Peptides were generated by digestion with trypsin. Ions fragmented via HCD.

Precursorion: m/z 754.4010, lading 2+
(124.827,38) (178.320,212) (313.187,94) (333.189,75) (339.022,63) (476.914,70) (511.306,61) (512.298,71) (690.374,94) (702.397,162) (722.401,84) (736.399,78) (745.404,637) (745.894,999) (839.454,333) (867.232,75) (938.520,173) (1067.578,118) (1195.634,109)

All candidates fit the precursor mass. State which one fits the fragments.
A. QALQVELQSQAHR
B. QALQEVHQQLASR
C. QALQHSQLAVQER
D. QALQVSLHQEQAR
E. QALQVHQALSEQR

Candidate B. Matched b and y ions by option: 5 for A, 8 for B, 4 for C, 4 for D and 4 for E.

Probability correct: 0.99
Annotation: b3 at 313.19, y3 at 333.19, y12(2+) at 690.37, y6 at 702.40, prec-18(2+) at 745.40, prec-17(2+) at 745.89, y7 at 839.45, y8 at 938.52, y9 at 1067.58, y10 at 1195.63